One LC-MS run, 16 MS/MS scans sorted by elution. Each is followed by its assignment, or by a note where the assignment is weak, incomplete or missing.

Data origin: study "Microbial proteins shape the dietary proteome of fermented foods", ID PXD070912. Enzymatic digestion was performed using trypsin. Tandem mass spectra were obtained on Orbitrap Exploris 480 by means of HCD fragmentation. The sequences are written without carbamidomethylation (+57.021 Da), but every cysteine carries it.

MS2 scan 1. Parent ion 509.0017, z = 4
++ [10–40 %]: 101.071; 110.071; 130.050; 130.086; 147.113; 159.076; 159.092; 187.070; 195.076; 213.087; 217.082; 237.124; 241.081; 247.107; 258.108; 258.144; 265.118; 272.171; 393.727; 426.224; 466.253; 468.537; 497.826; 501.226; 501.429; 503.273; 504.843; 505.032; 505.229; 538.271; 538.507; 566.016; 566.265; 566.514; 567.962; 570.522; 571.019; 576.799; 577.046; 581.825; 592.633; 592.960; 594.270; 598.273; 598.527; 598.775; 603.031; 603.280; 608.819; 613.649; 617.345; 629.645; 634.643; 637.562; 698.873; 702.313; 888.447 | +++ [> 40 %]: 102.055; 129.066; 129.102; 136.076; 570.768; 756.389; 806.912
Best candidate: AGEYTDYASQKAKETKDK - 90%
Modifications: none | Elemental formula: C87H137N23O33 | Theoretical neutral mass: 2031.9749 Da | Order not shown by the fragments: A1-G2, S9-D17
Peak annotations: {"a2+": 101.071, "Imm-E": 102.055, "b2+": 129.066, "y1-H2O+": 129.102, "y1-NH3+": 130.086, "Imm-Y": 136.076, "y1+": 147.113, "b3+": 258.108, "y12+++": 466.253, "y10++": 581.825, "y15+++": 592.633, "y11++": 617.345, "y12++": 698.873, "y13++": 756.389, "y14++": 806.912, "y15++": 888.447}

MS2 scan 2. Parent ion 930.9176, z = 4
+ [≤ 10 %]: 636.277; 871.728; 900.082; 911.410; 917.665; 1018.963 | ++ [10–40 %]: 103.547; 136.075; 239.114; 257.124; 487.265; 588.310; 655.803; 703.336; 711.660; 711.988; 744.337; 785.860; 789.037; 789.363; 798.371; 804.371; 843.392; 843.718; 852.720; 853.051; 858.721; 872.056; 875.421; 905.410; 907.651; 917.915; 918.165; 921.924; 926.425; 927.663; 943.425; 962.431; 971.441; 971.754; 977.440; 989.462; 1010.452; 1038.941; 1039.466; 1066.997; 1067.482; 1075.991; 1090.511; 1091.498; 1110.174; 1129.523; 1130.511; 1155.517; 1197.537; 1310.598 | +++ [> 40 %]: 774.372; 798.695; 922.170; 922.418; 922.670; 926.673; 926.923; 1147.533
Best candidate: QQHGTTGGYAGDTGRQHGNIGGPYYGTNTADTGTGPR - 90%
Modifications: none | Elemental formula: C154H230N52O57 | Theoretical neutral mass: 3719.6697 Da | Order not shown by the fragments: H3-R15, Q16-G18, P23-Y24, G33-R37
Peak annotations: {"Imm-Y": 136.075, "b2-H2O+": 239.114, "b2+": 257.124, "y5+": 487.265, "y6+": 588.310, "b6-NH3+": 636.277, "y13++": 655.803, "y7+": 703.336, "b15++": 744.337, "y8+": 774.372, "y15++": 785.860, "b24+++": 804.371, "b25+++": 858.721, "y9+": 875.421, "b18++": 905.410, "b27+++": 911.410, "precursor-H2O++++": 926.425, "precursor-NH3++++": 926.673, "precursor-NH3++++ isotope": 926.923, "b19++": 962.431, "y10+": 989.462, "b20-NH3++": 1010.452, "b20++": 1018.963, "b22-NH3++": 1067.482, "b22++": 1075.991, "y11+": 1090.511, "y12-H2O+": 1129.523, "y12-NH3+": 1130.511, "y12+": 1147.533, "y35+++": 1155.517, "b24-NH3++": 1197.537, "y13+": 1310.598}

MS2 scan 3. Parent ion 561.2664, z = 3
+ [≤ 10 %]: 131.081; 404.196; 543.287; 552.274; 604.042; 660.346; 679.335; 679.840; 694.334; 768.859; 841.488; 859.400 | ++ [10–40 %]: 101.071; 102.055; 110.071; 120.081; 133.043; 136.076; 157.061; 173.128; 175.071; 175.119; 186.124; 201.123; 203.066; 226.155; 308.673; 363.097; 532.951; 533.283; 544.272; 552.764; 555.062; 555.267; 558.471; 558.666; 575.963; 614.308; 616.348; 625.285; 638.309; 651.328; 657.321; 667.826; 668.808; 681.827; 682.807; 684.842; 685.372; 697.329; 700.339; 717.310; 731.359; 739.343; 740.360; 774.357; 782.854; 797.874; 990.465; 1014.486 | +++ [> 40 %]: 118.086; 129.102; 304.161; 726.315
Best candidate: SDCVIHTHKEEDLV - 90%
Modifications: only the fixed ones | Elemental formula: C70H112N20O26S | Theoretical neutral mass: 1680.7777 Da | Order not shown by the fragments: V4-E11
Peak annotations: {"Imm-E": 102.055, "Imm-H": 110.071, "y1+": 118.086, "Imm-C(cam)": 133.043, "a2+": 175.071, "b2+": 203.066, "b3+": 363.097, "precursor-H2O+++": 555.267, "y11++": 660.346, "b11++": 668.808, "b12-H2O++": 717.310, "b12++": 726.315, "y12-H2O++": 731.359, "y12++": 740.360, "b13++": 782.854, "y13++": 797.874}

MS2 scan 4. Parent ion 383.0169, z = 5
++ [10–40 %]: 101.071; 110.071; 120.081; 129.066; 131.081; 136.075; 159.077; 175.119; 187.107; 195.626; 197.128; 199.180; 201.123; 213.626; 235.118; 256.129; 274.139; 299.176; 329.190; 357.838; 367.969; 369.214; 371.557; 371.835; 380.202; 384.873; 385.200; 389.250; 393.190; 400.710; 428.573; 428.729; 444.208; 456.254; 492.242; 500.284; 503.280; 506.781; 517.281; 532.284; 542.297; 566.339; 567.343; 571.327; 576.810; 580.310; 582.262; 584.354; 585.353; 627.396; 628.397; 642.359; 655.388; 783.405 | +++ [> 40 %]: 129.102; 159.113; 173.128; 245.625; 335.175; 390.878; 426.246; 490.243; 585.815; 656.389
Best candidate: SVSLQLISATKADAHGKGK - 99%
Modifications: none | Elemental formula: C82H143N25O27 | Theoretical neutral mass: 1910.0585 Da | Order not shown by the fragments: S1-V2, L4-L6, A12-D13, A14-H15, G16-K19
Peak annotations: {"Imm-Q": 101.071, "Imm-H": 110.071, "y1-H2O+": 129.102, "a2+": 159.113, "b2+": 187.107, "b3-H2O+": 256.129, "b3+": 274.139, "y6++": 299.176, "b4-H2O+": 369.214, "internal HGKG": 380.202, "y4+": 389.250, "y12+++": 390.878, "y13+++": 428.573, "y9++": 456.254, "y10++": 506.781, "y11++": 542.297, "y12-H2O++": 576.810, "y12++": 585.815, "y13++": 642.359, "y8+": 783.405}
Apparently also in the isolation window: GGLRVTAPAM(ox)R, 3+, precursor 382.21. Ions: y1+ 175.119, y3+ 393.190, y4+ 490.243, b6+ 584.354, b7+ 655.388

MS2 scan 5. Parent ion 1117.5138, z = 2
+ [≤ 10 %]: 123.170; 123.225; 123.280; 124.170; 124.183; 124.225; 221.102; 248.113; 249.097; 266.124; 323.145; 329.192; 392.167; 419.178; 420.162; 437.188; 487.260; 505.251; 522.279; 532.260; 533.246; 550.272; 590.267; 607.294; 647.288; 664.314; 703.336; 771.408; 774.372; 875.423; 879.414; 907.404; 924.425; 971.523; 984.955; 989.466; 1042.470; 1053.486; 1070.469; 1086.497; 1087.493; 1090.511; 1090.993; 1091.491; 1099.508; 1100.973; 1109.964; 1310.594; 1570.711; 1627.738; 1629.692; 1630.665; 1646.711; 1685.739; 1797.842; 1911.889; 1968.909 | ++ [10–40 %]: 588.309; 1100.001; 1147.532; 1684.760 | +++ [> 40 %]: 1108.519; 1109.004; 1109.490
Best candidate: QHGNIGGPYYGTNTADTGTGPR - 99%
Modifications: none | Elemental formula: C94H140N30O34 | Theoretical neutral mass: 2233.0148 Da | Order not shown by the fragments: P8-Y9, G18-T19, G20-R22
Peak annotations: {"b2-H2O+": 248.113, "b2-NH3+": 249.097, "b2+": 266.124, "b3+": 323.145, "y3+": 329.192, "b4-H2O+": 419.178, "b4-NH3+": 420.162, "b4+": 437.188, "y5+": 487.260, "a5+": 522.279, "b5-H2O+": 532.260, "b5-NH3+": 533.246, "b5+": 550.272, "y6+": 588.309, "b6-NH3+": 590.267, "b6+": 607.294, "b7-NH3+": 647.288, "b7+": 664.314, "y7+": 703.336, "y8+": 774.372, "y9+": 875.423, "b9-NH3+": 907.404, "b9+": 924.425, "y20++": 984.955, "y10+": 989.466, "y21++": 1053.486, "b10-NH3+": 1070.469, "b10+": 1087.493, "y11+": 1090.511, "precursor-H2O++": 1108.519, "precursor-NH3++": 1109.004, "y12+": 1147.532, "y13+": 1310.594, "y15+": 1570.711, "y16+": 1627.738, "b16-NH3+": 1629.692, "b16+": 1646.711, "y17+": 1684.760, "y18+": 1797.842, "y19+": 1911.889, "y20+": 1968.909}

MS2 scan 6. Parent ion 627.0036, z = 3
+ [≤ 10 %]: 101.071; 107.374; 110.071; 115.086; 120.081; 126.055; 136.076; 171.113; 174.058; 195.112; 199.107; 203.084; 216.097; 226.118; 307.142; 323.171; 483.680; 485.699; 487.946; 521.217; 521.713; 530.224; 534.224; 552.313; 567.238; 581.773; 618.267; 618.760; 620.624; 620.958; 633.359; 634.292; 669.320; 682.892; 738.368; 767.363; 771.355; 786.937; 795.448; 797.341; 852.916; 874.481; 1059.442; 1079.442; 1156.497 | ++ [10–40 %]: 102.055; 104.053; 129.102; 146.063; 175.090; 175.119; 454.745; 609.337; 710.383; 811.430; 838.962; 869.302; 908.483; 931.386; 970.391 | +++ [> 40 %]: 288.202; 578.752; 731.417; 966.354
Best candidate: MASQPVNNARPPTVQIR - 99%
Modifications: none | Elemental formula: C79H135N27O24S | Theoretical neutral mass: 1877.9894 Da | Order not shown by the fragments: N7-Q15
Peak annotations: {"Imm-Q": 101.071, "Imm-M": 104.053, "a2+": 175.090, "y1+": 175.119, "b2+": 203.084, "y2+": 288.202, "y11++": 633.359, "y12++": 682.892, "y13++": 731.417, "y14-NH3++": 786.937, "y14++": 795.448, "y15++": 838.962, "y16++": 874.481}

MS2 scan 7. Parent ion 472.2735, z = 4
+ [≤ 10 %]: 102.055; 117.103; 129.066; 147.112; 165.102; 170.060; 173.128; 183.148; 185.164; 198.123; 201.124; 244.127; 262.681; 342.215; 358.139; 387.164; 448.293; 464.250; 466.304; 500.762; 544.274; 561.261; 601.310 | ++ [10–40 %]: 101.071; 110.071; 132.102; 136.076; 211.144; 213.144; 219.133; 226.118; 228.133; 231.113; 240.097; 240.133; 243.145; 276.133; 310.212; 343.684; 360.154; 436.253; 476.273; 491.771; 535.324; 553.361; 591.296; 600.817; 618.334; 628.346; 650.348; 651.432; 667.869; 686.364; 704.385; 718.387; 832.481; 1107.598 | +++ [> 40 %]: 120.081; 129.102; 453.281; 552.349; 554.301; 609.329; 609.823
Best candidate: KKQALLDM(ox)LPTLTELR - 40% / anything else - 60%
Peak annotations: {"Imm-Q": 101.071, "Imm-E": 102.055, "b2++": 129.102, "b8-NH3++": 464.250, "b5-NH3+": 552.349, "b11++": 628.346, "y11-H2O++": 650.348}

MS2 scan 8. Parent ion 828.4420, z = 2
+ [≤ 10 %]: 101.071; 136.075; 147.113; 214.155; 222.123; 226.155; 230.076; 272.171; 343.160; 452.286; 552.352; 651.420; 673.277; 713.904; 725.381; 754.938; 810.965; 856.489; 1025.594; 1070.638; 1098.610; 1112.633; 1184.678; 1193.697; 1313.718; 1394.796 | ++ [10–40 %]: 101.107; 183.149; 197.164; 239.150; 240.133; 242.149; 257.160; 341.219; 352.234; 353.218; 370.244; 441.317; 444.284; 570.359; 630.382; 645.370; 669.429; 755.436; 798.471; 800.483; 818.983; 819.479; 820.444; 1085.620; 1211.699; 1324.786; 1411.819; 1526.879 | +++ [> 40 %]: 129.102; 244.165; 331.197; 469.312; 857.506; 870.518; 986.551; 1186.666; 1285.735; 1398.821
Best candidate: NDLENSLPKPYLPR - 90%
Modifications: none | Elemental formula: C74H118N20O23 | Theoretical neutral mass: 1654.8679 Da | Order not shown by the fragments: N1-D2, P8-K9, P10-L12, P13-R14
Peak annotations: {"Imm-K": 101.107, "Imm-Y": 136.075, "b2+": 230.076, "y2+": 272.171, "b3+": 343.160, "y5+": 645.370, "b6+": 673.277, "y12++": 713.904, "y7+": 870.518, "y9+": 1070.638, "y10+": 1184.678, "y11+": 1313.718}
Apparently also in the isolation window: KQIVTVEGGLSVISPK, 2+, precursor 827.99. Ions: y1+ 147.113, y2+ 244.165, b2+ 257.160, y3+ 331.197, b3+ 370.244, y4+ 444.284, b4+ 469.312, b5+ 570.359, y6+ 630.382, b6+ 669.429, b7+ 798.471, y8+ 800.483, y9+ 857.506, y10+ 986.551, b10+ 1025.594, y11+ 1085.620, b11+ 1112.633, y12+ 1186.666, b12+ 1211.699, y13+ 1285.735, b13+ 1324.786, y14+ 1398.821, b14+ 1411.819, y15+ 1526.879

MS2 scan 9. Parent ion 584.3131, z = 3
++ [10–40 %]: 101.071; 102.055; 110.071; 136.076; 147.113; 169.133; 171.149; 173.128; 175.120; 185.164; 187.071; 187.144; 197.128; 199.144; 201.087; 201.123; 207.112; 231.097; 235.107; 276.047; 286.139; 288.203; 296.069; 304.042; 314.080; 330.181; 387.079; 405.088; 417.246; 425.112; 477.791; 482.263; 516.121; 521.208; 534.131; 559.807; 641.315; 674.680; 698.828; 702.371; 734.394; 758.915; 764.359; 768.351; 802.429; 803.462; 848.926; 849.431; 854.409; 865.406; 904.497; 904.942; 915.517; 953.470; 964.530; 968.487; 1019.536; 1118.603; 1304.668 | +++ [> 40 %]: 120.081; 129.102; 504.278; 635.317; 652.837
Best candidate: FSLVGEVDTGAIEKSAK - 99%
Modifications: none | Elemental formula: C77H127N19O27 | Theoretical neutral mass: 1749.9149 Da | Order not shown by the fragments: D8-T9, G10-A16
Peak annotations: {"Imm-E": 102.055, "Imm-F": 120.081, "y1-H2O+": 129.102, "y1+": 147.113, "y2-NH3+": 201.123, "a2+": 207.112, "b2+": 235.107, "internal VGE": 286.139, "b3-H2O+": 330.181, "b5+": 504.278, "y11++": 559.807, "y13++": 652.837, "y14++": 702.371, "y15++": 758.915, "y16++": 802.429, "y8+": 803.462, "y10+": 1019.536, "y11+": 1118.603, "y13+": 1304.668}

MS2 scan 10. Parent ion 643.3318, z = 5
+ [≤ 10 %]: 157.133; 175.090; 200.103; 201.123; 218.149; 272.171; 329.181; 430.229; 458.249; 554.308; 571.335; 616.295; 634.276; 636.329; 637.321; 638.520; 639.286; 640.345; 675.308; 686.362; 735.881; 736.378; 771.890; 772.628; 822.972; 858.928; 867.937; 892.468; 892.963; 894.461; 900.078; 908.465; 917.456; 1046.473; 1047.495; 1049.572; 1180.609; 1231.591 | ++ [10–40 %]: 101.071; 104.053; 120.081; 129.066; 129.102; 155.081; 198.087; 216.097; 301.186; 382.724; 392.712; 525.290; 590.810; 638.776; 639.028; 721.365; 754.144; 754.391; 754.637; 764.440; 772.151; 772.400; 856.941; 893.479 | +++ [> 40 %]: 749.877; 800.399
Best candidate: GAAPGHANTLGRPGVNFGGTTVMGVEPLHELR - 90%
Modifications: none | Elemental formula: C139H222N44O42S | Theoretical neutral mass: 3211.6309 Da | Order not shown by the fragments: G1-A2, P4-N16, F17-T21, G24-V25, P27-L28, H29-R32
Peak annotations: {"a2+": 101.071, "Imm-M": 104.053, "Imm-F": 120.081, "b2+": 129.066, "b3+": 200.103, "y6++": 382.724, "y9++": 525.290, "y4+": 554.308, "y10++": 590.810, "y11++": 640.345, "b16++": 735.881, "b16++ isotope": 736.378, "y6+": 764.440, "y7+": 893.479, "y9+": 1049.572, "y10+": 1180.609}
Apparently also in the isolation window: GSAITGPIGKECADLWPR, 3+, precursor 643.33. Ions: b3+ 216.097, y2+ 272.171, b4+ 329.181, b5+ 430.229, y3+ 458.249, y4+ 571.335, y5+ 686.362, y8+ 1046.473, y10+ 1231.591

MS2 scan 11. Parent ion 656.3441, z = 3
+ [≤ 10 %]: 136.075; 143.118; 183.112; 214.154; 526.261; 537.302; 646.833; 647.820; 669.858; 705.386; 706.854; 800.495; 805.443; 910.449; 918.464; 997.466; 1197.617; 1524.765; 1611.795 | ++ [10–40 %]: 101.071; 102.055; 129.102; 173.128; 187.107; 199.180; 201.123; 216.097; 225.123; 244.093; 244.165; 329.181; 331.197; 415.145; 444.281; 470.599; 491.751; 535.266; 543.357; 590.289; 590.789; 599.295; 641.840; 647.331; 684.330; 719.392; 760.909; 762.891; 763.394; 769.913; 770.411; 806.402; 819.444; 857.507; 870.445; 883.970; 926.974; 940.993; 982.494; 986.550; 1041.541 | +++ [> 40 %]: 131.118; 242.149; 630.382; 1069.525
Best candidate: NKSLIEGVGDNHSELLNK - 55% / anything else - 45%
Peak annotations: {"Imm-E": 102.055, "y1-H2O+": 129.102, "y4++": 244.165, "y9-H2O++": 526.261, "y9++": 535.266, "y14++": 762.891, "y14++ isotope": 763.394, "y9+": 1069.525, "y14+": 1524.765}
Apparently also in the isolation window: LRSPDDERKQIVTVEGGLSVISPK, 4+, precursor 656.62. Ions: y3+ 331.197, y4+ 444.281, y6+ 630.382, b6+ 684.330, y9+ 857.507, y10+ 986.550

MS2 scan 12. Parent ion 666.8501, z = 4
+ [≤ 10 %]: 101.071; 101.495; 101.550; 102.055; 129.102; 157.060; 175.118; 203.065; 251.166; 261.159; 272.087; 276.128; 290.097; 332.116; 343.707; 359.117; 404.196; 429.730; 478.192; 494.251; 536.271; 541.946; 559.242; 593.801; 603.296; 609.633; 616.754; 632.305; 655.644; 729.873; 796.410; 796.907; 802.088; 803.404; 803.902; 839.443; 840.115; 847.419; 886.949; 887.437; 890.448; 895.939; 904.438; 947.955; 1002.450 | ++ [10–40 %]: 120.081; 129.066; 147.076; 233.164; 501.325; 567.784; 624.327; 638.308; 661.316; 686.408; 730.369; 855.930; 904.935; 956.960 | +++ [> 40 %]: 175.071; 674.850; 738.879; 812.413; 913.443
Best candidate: FLVDKDGNVVDRYAPTTSPLSIEK - 60% / anything else - 40%
Peak annotations: {"Imm-E": 102.055, "Imm-F": 120.081, "y1-H2O+": 129.102, "a2+": 233.164, "b2+": 261.159, "y6++": 343.707, "y6+": 686.408, "b20+++": 730.369, "b14++": 796.907, "y22+++": 802.088, "b23+++": 840.115, "b16-H2O++": 886.949, "b16-NH3++": 887.437}

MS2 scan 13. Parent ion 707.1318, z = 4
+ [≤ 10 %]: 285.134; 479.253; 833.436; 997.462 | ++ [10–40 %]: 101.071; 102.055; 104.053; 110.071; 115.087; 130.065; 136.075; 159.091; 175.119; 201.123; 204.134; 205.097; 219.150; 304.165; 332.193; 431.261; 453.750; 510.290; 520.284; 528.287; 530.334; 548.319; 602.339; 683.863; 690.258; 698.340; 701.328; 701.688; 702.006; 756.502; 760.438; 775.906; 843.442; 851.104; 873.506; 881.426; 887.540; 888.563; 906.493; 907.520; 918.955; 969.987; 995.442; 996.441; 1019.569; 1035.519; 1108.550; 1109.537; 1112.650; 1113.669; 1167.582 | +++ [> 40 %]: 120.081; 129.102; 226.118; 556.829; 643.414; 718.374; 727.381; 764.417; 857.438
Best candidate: TLNRNGLHLPSYSPYPQMIIVVQGK - 99%
Modifications: none | Elemental formula: C128H205N35O35S | Theoretical neutral mass: 2824.5058 Da | Order not shown by the fragments: T1-H8, P10-S11, P16-Q17, G24-K25
Peak annotations: {"Imm-Q": 101.071, "Imm-M": 104.053, "Imm-H": 110.071, "y1-H2O+": 129.102, "Imm-Y": 136.075, "y2+": 204.134, "internal PQ": 226.118, "y3+": 332.193, "y4+": 431.261, "b8++": 453.750, "b9++": 510.290, "y5+": 530.334, "y10-NH3++": 548.319, "y10++": 556.829, "b11++": 602.339, "y6+": 643.414, "b12++": 683.863, "b13-H2O++": 718.374, "b13++": 727.381, "y7+": 756.502, "b14++": 775.906, "b15++": 857.438, "y8+": 887.540, "b8+": 906.493, "b17++": 969.987, "b9+": 1019.569, "b18++": 1035.519, "y10+": 1112.650}

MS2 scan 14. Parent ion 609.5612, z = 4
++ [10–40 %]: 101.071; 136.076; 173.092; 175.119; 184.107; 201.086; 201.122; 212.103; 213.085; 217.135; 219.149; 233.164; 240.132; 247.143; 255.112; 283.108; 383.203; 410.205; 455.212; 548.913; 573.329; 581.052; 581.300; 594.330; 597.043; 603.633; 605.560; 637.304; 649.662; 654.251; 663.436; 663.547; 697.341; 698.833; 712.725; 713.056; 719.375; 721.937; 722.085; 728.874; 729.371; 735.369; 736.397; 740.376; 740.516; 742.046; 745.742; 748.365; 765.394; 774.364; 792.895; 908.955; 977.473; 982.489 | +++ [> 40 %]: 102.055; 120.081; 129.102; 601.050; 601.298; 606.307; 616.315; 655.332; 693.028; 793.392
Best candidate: NPFLFGSNRFETLFKNQYGR - 90%
Modifications: none | Elemental formula: C113H163N31O30 | Theoretical neutral mass: 2434.2182 Da | Order not shown by the fragments: G6-F14, N16-Y18
Peak annotations: {"Imm-Q": 101.071, "Imm-E": 102.055, "Imm-F": 120.081, "Imm-Y": 136.076, "y1+": 175.119, "a2+": 184.107, "b2+": 212.103, "y6++": 383.203, "y19++++": 581.052, "y19++++ isotope": 581.300, "y15+++": 606.307, "y5+": 637.304, "y17+++": 693.028, "b18+++": 735.369, "y18+++": 742.046, "y6+": 765.394, "y15++": 908.955, "y16++": 982.489}

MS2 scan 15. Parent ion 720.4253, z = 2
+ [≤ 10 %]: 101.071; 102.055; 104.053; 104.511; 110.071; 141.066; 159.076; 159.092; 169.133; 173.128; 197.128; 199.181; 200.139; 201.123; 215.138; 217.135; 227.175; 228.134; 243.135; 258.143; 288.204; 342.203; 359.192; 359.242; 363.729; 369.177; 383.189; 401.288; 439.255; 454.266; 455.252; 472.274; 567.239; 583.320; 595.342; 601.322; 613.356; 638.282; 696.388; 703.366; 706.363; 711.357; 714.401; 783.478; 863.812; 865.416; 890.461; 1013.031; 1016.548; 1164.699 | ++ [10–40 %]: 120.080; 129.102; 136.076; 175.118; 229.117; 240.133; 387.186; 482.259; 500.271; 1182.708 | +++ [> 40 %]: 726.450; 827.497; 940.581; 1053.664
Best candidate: GTVEIITPVELIR - 99%
Modifications: none | Elemental formula: C65H114N16O20 | Theoretical neutral mass: 1438.8395 Da | Order not shown by the fragments: G1-T2, P8-E10
Peak annotations: {"Imm-E": 102.055, "b2-H2O+": 141.066, "b2+": 159.076, "internal PV-CO": 169.133, "internal TV-CO": 173.128, "y1+": 175.118, "internal PV": 197.128, "internal II-CO": 199.181, "internal TV": 201.123, "internal IT": 215.138, "internal II": 227.175, "internal VE": 229.117, "b3-H2O+": 240.133, "internal EI": 243.135, "b3+": 258.143, "y2+": 288.204, "internal VEI": 342.203, "a4+": 359.192, "y6++": 363.729, "b4-H2O+": 369.177, "b4+": 387.186, "y3+": 401.288, "internal PVEL": 439.255, "a5+": 472.274, "b5-H2O+": 482.259, "b5+": 500.271, "b6-H2O+": 595.342, "b6+": 613.356, "b7-H2O+": 696.388, "b7+": 714.401, "y6+": 726.450, "y7+": 827.497, "y8+": 940.581, "y9+": 1053.664, "y10-H2O+": 1164.699, "y10+": 1182.708}

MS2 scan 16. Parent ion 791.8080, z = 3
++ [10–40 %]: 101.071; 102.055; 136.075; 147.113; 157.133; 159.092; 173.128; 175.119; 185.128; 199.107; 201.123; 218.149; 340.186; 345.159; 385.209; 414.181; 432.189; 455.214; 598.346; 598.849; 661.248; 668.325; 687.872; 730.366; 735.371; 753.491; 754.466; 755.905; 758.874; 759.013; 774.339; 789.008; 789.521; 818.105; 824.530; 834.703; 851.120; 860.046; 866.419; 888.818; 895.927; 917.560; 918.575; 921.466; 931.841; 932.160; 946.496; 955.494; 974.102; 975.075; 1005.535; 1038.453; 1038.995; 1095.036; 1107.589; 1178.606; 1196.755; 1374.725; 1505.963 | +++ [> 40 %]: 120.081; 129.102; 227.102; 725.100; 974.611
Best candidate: LSPELDAAAPVLATLKEPIIIAK - 90%
Modifications: none | Elemental formula: C110H189N25O32 | Theoretical neutral mass: 2372.3930 Da | Order not shown by the fragments: L1-S2, P3-E4, P10-L12, A13-I21
Peak annotations: {"Imm-E": 102.055, "y1-H2O+": 129.102, "y1+": 147.113, "a2+": 173.128, "b2+": 201.123, "y2+": 218.149, "y21+++": 725.100, "y14++": 753.491, "y15++": 789.008, "y16++": 824.530, "y17++": 860.046, "y18++": 917.560, "y19++": 974.102, "y19++ isotope": 974.611, "y11+": 1196.755, "y14+": 1505.963}